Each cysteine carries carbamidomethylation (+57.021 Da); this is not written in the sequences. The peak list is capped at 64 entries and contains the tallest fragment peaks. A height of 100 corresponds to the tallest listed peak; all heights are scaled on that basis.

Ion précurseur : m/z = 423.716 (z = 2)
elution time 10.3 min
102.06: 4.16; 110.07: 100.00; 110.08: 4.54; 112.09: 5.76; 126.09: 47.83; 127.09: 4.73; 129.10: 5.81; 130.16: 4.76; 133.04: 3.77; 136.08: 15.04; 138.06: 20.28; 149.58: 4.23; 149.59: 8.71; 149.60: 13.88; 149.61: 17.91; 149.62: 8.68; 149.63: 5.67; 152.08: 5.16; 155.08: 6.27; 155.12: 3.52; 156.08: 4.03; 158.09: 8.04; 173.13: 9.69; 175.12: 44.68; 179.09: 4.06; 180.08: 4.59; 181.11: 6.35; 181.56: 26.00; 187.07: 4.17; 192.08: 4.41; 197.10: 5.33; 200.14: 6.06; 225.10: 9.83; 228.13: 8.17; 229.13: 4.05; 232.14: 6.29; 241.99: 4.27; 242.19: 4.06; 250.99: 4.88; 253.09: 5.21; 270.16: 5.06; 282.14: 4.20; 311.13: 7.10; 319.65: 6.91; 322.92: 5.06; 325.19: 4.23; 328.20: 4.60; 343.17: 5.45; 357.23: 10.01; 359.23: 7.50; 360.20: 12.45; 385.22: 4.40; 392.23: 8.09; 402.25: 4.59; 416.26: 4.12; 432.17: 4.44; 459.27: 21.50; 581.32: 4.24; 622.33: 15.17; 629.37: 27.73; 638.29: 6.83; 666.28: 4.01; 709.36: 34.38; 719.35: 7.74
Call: HSGYGK(ac)R
Estimated probability: 80%
Also possible: SHYGGGLR, probability 10%
Assignments for the first candidate: 110.07 (imm(H)); 112.09 (imm(R-NH3)); 126.09 (imm(K(ac)-NH3)); 136.08 (imm(Y)); 158.09 (y1-NH3); 175.12 (y1); 197.10 (a2); 225.10 (b2); 328.20 (y2-NH3); 385.22 (y3-NH3); 402.25 (y3); 622.33 (y5); 709.36 (y6)

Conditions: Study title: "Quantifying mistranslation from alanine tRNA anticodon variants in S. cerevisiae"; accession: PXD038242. The biological material was derived from Saccharomyces cerevisiae. Recorded for this sample: material: cells; medium: medium lacking leucine and uracil. Digestion of the proteins employed trypsin. Fragment spectra were generated by HCD and measured on Orbitrap Eclipse.